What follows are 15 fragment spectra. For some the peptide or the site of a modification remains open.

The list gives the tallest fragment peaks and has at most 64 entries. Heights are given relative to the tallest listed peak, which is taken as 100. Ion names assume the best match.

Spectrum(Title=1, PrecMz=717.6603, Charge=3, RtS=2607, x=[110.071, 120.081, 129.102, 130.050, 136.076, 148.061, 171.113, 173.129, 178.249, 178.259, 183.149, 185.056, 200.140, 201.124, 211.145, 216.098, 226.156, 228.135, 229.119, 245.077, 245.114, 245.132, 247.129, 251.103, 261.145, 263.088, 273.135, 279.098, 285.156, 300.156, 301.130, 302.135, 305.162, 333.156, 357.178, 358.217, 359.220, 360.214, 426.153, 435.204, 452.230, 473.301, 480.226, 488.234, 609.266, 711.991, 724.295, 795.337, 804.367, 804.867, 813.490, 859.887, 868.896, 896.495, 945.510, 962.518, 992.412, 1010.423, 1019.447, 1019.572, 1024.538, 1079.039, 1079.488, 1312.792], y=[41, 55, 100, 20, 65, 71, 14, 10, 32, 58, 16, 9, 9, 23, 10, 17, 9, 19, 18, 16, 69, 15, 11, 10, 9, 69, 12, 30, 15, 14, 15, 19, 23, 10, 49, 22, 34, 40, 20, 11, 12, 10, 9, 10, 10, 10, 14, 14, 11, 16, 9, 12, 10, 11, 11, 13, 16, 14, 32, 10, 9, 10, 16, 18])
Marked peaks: 120.081 imm. F, 130.050 y1-18, 136.076 imm. Y, 148.061 y1, 171.113 b2, 245.077 y2-18, 263.088 y2, 285.156 b3, 711.991 parent-17^3, 804.367 y13^2, 804.867 y13^2+i, 859.887 y14-17^2, 1019.447 y17^2, 1079.488 b10
Assignment: LGNMQGLVEDFKNKYEDE + a sodium ion in place of a proton (+21.982 Da) (site open)
Assignment confidence: 0.40
Lower-ranked matches: none of these (0.60)

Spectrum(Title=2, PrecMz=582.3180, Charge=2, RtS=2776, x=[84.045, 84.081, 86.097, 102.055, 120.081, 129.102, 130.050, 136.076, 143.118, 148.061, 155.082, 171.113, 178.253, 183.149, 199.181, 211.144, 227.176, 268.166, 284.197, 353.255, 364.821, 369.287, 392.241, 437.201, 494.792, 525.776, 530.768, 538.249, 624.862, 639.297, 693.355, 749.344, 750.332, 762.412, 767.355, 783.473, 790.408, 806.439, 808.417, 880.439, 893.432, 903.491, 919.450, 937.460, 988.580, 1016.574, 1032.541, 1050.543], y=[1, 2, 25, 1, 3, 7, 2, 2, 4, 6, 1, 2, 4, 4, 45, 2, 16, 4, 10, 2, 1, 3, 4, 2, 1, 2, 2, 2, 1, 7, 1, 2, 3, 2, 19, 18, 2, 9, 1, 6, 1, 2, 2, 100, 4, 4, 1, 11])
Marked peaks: 84.045 imm. E-18, 86.097 imm. L/I, 102.055 imm. E, 130.050 y1-18, 136.076 imm. Y, 143.118 int IG-28, 148.061 y1, 171.113 int IG, 199.181 a2, 227.176 b2, 284.197 b3, 639.297 y6, 749.344 y7-18, 750.332 y7-17, 767.355 y7, 880.439 y8, 919.450 y9-18, 937.460 y9, 988.580 a10, 1016.574 b10, 1032.541 y10-18, 1050.543 y10
Assignment: LIGLQGTYLGE
Assignment confidence: 0.80
Lower-ranked matches: none of these (0.20)

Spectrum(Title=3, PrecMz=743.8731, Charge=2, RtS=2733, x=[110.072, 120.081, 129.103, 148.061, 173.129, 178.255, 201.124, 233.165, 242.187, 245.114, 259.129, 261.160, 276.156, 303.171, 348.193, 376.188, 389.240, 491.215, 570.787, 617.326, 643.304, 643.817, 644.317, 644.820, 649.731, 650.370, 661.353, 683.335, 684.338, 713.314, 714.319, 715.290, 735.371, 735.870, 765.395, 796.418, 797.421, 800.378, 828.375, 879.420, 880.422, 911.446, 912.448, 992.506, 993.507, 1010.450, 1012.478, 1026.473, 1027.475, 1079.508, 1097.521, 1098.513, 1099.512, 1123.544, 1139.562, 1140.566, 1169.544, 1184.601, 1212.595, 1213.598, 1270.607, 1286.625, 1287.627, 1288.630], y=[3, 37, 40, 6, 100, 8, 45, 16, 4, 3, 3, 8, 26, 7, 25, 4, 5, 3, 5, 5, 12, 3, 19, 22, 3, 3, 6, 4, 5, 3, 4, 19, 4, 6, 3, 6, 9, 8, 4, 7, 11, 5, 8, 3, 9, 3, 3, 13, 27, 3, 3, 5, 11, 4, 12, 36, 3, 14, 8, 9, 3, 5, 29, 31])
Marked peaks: no assignments
Assignment: not identified

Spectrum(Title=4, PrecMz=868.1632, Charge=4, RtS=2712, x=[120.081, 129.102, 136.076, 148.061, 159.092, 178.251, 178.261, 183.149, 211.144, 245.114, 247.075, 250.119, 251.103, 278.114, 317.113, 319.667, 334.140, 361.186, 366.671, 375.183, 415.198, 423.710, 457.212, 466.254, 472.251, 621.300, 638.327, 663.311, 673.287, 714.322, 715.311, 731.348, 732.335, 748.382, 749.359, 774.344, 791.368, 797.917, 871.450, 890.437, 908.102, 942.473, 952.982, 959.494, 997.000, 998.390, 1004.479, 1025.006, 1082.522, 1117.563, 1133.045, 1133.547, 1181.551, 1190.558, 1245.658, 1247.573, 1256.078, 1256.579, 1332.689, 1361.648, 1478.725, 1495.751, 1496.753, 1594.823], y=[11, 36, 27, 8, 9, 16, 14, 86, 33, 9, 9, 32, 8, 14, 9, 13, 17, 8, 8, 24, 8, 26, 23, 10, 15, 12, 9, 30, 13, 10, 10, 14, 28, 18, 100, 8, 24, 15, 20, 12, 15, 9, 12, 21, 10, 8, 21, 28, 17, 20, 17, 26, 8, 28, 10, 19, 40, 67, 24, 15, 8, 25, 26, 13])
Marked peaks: 120.081 imm. F, 136.076 imm. Y, 148.061 y1, 245.114 y2, 423.710 b6^2, 715.311 b5-18, 959.494 b7, 1082.522 y19^2, 1190.558 b9-17, 1247.573 y22-17^2, 1256.078 y22^2, 1256.579 y22^2+i
Assignment: RKC(+119.00)EPIIM(+15.99)TVPRKSDLFQDDLYPDTAGPE
Assignment confidence: 0.35
Lower-ranked matches: none of these (0.65)

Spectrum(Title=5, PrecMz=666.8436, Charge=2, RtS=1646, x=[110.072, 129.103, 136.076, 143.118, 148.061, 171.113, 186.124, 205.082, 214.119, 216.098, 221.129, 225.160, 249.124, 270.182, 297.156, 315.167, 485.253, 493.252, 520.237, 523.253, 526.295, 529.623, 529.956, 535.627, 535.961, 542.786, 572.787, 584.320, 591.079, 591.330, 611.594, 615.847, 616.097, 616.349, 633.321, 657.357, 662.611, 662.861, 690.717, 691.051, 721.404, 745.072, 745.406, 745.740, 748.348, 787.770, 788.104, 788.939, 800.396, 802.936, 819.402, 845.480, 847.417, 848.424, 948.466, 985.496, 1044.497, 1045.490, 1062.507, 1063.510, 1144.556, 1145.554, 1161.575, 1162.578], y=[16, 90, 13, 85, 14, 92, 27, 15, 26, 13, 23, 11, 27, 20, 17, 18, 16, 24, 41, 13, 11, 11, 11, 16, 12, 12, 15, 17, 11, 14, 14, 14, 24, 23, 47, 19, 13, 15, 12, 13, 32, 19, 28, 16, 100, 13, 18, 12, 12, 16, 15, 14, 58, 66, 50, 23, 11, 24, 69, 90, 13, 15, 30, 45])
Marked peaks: 110.072 imm. H, 148.061 y1, 221.129 a2, 249.124 b2, 315.167 y3-18, 485.253 b4, 493.252 y9^2, 542.786 y10^2, 584.320 b5, 800.396 b7, 985.496 y9
Assignment: TFVHVTDLSGKE
Assignment confidence: 0.95
Lower-ranked matches: none in contention
Protein match: Small ribosomal subunit protein uS11 (RPS14, P62263)

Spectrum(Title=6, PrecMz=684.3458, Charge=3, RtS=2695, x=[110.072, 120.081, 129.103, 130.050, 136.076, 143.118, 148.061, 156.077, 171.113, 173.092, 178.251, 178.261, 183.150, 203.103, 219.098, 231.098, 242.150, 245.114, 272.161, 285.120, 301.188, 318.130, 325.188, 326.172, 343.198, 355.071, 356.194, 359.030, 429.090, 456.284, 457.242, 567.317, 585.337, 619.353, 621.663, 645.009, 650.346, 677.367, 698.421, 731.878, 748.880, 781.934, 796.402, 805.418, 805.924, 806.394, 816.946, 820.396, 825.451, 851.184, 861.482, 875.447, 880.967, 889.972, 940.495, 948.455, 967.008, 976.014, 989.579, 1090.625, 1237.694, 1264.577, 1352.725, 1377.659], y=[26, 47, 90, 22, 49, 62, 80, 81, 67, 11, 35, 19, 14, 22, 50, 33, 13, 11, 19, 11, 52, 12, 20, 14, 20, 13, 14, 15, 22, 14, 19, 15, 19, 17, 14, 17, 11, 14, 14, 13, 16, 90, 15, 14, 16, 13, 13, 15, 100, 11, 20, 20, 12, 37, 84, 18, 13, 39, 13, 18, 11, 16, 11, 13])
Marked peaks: 130.050 y1-18, 136.076 imm. Y, 148.061 y1, 219.098 y2, 325.188 b3-18, 326.172 b3-17, 343.198 b3, 456.284 b4, 650.346 b11^2, 731.878 b12^2, 796.402 b13^2
Assignment: LTQLLNNMRSQYEQLAE
Assignment confidence: 0.90
Lower-ranked matches: none in contention
Protein match: Keratin, type I cytoskeletal 10 (KRT10, P13645)

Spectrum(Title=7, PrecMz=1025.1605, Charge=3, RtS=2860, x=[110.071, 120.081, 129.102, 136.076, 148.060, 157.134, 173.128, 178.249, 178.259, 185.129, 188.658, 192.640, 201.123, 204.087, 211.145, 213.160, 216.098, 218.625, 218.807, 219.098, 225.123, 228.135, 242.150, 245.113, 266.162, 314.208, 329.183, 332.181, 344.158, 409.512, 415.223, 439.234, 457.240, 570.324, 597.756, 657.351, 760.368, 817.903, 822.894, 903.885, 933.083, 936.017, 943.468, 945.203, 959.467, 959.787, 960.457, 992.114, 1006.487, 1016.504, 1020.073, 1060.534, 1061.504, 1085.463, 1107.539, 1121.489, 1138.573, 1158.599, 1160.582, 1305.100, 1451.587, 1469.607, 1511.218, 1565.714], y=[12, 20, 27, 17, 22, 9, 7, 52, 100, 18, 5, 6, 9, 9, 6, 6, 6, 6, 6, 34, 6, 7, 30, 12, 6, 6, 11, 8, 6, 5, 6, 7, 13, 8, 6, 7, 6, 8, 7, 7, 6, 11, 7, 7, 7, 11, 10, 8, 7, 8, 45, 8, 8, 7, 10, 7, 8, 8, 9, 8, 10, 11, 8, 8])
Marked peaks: 148.060 y1, 219.098 y2, 225.123 b2-17, 242.150 b2, 314.208 int SII, 329.183 b3, 332.181 y3, 344.158 int QSQ, 439.234 b4-18, 457.240 b4, 570.324 b5, 657.351 b6, 960.457 b9, 1158.599 b11, 1305.100 b24-17^2, 1565.714 y14
Assignment: LQSQISDTSVVLSM(+15.99)DNSRSLDMDSIIAE picked at isotope +3
Assignment confidence: 0.85
Lower-ranked matches: none of these (0.15)
Protein match: Keratin, type II cytoskeletal 8 (KRT8, P05787)

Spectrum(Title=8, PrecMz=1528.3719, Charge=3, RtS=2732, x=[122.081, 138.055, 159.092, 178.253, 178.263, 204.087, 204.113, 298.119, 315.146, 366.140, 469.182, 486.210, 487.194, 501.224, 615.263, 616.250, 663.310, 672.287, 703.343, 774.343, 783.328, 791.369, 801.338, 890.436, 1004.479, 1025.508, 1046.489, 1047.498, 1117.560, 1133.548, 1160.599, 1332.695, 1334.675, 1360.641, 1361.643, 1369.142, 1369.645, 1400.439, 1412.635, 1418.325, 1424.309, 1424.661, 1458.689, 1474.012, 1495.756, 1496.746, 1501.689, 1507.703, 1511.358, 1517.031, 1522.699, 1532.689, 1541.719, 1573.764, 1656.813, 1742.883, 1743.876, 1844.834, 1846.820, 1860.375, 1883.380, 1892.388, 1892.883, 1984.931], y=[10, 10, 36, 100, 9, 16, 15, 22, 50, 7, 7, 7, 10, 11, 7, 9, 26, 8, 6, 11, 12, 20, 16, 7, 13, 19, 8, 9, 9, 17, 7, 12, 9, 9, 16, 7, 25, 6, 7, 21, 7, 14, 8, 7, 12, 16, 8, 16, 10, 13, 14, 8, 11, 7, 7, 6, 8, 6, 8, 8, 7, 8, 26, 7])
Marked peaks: 159.092 imm. W, 298.119 b2-17, 315.146 b2, 487.194 int QWN(+0.98)G, 501.224 b3, 616.250 b4, 663.310 y5, 703.343 int PAENYK, 774.343 y6-17, 783.328 b6-18, 791.369 y6, 801.338 b6, 890.436 y7, 1004.479 y8, 1117.560 y9, 1332.695 y11, 1495.756 y12, 1846.820 b15
Assignment: WQWN(+0.98)GQPAENYKNTQPIM(+15.99)NTNGSYFVYSKLNVQKSNWE picked at isotope +2
Assignment confidence: 0.45
Lower-ranked matches: WQWNGQ(+0.98)PAENYKNTQPIM(+15.99)NTNGSYFVYSKLNVQKSNWE picked at isotope +2 (0.15); WQWNGQPAENYKN(+0.98)TQPIM(+15.99)NTNGSYFVYSKLNVQKSNWE picked at isotope +2 (0.10); WQWNGQPAEN(+0.98)YKNTQPIM(+15.99)NTNGSYFVYSKLNVQKSNWE picked at isotope +2 (0.10); none of these (0.20)

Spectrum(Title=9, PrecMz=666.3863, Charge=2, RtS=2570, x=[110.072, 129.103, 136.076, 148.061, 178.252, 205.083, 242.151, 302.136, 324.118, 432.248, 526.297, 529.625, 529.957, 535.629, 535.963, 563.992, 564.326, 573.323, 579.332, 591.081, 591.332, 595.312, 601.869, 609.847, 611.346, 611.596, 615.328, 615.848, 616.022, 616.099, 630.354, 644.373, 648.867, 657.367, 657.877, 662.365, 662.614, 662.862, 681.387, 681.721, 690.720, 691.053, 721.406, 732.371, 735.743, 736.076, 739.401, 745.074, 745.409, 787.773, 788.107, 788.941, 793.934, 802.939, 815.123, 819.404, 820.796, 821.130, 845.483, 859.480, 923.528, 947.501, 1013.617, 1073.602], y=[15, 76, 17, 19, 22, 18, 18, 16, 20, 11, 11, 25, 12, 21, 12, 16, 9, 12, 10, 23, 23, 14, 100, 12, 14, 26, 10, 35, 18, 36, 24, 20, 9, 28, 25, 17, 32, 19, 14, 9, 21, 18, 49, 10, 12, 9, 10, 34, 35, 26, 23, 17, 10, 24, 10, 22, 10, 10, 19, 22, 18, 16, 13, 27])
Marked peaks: no assignments
Assignment: no peptide assigned

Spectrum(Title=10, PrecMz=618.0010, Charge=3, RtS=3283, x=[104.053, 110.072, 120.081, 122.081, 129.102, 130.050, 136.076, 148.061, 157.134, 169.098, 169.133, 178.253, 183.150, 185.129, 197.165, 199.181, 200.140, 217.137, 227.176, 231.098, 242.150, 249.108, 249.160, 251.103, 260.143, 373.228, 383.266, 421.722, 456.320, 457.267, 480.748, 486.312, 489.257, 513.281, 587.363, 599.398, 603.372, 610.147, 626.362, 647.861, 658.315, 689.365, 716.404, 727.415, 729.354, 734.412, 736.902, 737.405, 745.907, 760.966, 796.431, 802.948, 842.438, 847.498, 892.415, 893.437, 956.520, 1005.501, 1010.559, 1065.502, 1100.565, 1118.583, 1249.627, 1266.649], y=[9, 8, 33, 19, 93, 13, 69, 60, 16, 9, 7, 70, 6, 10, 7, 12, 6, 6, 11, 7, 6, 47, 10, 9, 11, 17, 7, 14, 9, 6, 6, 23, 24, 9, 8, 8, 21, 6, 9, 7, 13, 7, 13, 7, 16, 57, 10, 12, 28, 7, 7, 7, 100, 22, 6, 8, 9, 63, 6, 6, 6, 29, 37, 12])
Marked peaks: 104.053 imm. M, 130.050 y1-18, 136.076 imm. Y, 148.061 y1, 157.134 a2, 185.129 b2, 199.181 int IL-28, 227.176 int IL, 231.098 y2-18, 242.150 b3, 249.108 y2, 260.143 int MK, 373.228 int LMK, 421.722 b8^2, 456.320 int KILT, 457.267 y4-18, 486.312 int LMKI, 513.281 b5, 603.372 y5, 626.362 b6, 689.365 b12^2, 716.404 y6-18, 727.415 b7, 734.412 y6, 736.902 b13-18^2, 737.405 b13-18^2+i, 745.907 b13^2, 842.438 b8, 847.498 y7, 1005.501 b9, 1010.559 y8, 1100.565 b10-18, 1118.583 b10, 1249.627 b11
Assignment: LAGRDLTDYLMKILTE
Assignment confidence: 0.99
Lower-ranked matches: none in contention

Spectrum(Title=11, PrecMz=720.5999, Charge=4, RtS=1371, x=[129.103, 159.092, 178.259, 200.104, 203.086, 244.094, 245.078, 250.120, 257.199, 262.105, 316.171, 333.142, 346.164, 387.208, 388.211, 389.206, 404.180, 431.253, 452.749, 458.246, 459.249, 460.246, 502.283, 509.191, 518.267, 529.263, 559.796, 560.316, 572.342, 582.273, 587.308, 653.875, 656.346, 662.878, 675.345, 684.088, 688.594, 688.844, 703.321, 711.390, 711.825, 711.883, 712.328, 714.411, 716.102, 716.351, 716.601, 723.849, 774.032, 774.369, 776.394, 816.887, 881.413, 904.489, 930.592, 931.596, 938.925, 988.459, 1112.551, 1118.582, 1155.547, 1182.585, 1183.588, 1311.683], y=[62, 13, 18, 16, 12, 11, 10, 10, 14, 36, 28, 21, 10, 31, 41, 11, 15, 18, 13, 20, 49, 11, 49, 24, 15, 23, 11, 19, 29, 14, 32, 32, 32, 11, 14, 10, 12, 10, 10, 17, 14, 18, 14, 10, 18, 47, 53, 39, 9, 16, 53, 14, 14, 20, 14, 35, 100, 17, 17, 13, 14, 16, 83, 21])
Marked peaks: 159.092 imm. W, 452.749 y7^2, 502.283 y8^2, 529.263 b11^2, 559.796 y9^2, 560.316 y4, 675.345 y5, 716.102 parent-18^4, 716.351 parent-17^4, 716.601 parent-17^4+i, 723.849 b14^2, 774.032 b21^3, 774.369 b21^3+i, 776.394 y6, 816.887 b15^2, 881.413 b16^2, 904.489 y7, 938.925 b17^2, 988.459 b18^2, 1118.582 y9
Assignment: SSRGGVRGGQDQFNWEDVKTDKQRE
Assignment confidence: 0.90
Lower-ranked matches: none in contention
Protein match: Multiple myeloma tumor-associated protein 2 (MMTAG2, Q9BU76)

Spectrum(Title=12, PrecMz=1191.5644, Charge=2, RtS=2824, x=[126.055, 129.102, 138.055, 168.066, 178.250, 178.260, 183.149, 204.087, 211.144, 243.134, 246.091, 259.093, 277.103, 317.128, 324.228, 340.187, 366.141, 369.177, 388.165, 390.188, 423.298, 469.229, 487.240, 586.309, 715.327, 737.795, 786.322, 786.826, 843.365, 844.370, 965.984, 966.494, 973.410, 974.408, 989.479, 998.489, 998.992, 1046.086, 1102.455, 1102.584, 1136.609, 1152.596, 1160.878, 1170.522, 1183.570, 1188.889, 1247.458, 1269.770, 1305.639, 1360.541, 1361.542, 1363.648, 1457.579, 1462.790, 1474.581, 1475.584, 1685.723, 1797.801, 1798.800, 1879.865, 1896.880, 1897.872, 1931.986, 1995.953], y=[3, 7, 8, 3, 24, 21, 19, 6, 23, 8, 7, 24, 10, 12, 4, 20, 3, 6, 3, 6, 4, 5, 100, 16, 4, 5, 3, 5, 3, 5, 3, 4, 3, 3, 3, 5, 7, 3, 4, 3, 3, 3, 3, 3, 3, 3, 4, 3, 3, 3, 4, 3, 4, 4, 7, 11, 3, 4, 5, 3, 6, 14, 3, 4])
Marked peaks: 246.091 b2, 317.128 b3, 388.165 b4, 1170.522 y9
Assignment: MNAAPGVDLTQLLNNM(+15.99)RSQYE picked at isotope +1
Assignment confidence: 0.45
Lower-ranked matches: none of these (0.55)

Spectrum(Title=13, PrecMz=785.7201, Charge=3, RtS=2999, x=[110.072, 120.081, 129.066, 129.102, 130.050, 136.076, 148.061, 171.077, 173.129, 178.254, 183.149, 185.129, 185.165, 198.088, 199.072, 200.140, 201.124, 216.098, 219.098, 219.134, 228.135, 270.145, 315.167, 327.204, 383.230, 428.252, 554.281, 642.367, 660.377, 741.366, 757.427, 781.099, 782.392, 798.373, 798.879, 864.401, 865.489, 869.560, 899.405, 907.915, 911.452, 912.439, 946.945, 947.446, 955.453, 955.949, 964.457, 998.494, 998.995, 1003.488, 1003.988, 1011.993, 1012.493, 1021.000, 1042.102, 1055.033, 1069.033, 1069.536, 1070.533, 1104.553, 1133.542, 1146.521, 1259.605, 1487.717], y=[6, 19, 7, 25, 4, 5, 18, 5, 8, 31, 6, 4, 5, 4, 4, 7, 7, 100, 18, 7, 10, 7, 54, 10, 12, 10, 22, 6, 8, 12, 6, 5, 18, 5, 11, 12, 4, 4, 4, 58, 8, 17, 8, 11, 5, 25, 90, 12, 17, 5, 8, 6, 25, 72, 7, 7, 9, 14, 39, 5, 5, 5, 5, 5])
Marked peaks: 130.050 y1-18, 148.061 y1, 173.129 int LS-28, 185.129 int IA, 198.088 b2-18, 199.072 b2-17, 201.124 int LS, 216.098 b2, 219.098 y2, 315.167 b3, 327.204 int NVI, 428.252 b4, 741.366 y13^2, 782.392 y7, 798.879 y14^2, 864.401 y15^2, 899.405 y16-17^2, 907.915 y16^2, 912.439 b16^2, 946.945 b17-18^2, 947.446 b17-18^2+i, 955.453 y17-18^2, 955.949 b17^2, 964.457 y17^2, 1003.488 b18-18^2, 1003.988 b18-17^2, 1011.993 y18-18^2, 1012.493 b18^2, 1021.000 y18^2, 1069.033 b19^2, 1069.536 b19^2+i, 1070.533 y19^2, 1104.553 b20^2
Assignment: TNVILSMDNNRSLDLDSIIAE with a sodium ion in place of a proton (+21.982 Da) (unlocalised)
Assignment confidence: 0.90
Lower-ranked matches: none in contention
Protein match: Keratin, type II cytoskeletal 1 (KRT1, P04264)

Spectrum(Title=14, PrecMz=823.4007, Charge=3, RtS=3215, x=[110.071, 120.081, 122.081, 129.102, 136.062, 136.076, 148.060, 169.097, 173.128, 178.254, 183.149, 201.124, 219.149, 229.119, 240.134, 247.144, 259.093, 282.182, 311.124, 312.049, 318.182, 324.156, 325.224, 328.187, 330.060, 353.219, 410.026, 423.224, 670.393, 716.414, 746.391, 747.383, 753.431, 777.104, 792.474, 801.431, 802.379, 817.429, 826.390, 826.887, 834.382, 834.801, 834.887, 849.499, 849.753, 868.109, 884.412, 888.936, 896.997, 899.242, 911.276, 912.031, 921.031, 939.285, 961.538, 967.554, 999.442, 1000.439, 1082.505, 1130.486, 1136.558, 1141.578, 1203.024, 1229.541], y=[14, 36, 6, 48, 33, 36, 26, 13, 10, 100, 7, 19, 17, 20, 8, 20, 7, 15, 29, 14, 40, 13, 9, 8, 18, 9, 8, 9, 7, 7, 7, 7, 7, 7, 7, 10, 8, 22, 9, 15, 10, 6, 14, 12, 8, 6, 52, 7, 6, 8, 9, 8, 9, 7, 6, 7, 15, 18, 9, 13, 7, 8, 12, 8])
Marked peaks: no assignments
Assignment: no confident match

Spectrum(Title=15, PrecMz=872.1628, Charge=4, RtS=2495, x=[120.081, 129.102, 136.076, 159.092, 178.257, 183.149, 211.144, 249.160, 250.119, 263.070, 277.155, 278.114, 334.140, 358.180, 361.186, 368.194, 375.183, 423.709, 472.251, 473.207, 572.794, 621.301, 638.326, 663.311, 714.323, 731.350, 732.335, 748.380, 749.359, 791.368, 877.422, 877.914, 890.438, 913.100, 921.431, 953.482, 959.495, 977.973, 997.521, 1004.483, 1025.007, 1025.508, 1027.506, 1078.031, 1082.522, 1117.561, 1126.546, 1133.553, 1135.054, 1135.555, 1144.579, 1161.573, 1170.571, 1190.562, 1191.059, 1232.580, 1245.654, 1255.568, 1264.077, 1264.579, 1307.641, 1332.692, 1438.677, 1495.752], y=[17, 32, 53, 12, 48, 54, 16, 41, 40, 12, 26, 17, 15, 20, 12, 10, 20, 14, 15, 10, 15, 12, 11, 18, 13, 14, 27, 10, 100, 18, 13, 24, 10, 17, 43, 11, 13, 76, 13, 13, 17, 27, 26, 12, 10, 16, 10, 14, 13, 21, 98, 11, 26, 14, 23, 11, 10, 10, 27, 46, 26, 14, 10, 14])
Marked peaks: 120.081 imm. F, 136.076 imm. Y, 159.092 imm. W, 250.119 a2, 278.114 b2, 334.140 y2, 358.180 int PIM(+15.99), 375.183 b6^2, 423.709 b7^2, 472.251 int KNTQ, 621.301 b5, 663.311 y5, 731.350 b6-18, 732.335 b6-17, 748.380 y12^2, 749.359 b6, 791.368 y6, 890.438 y7, 959.495 b8, 1004.483 y8, 1025.007 y17^2, 1025.508 y17^2+i, 1082.522 y18^2, 1117.561 y9, 1232.580 b21-17^2, 1245.654 y10, 1332.692 y11, 1495.752 y12
Assignment: NYKNTQPIM(+15.99)NTN(+0.98)GSYFVYSKLNVQKSNWE picked at isotope +1
Assignment confidence: 0.85
Lower-ranked matches: none of these (0.15)

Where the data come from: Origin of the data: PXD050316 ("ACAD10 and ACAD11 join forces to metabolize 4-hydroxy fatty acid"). The analysed material came from Homo sapiens. Recorded for this sample: material: cell lysate affinity pull-down; extract: anti-HA pull-down. The proteins were cleaved with Glu-C. MS2 spectra: HCD, acquired on Orbitrap Fusion Lumos.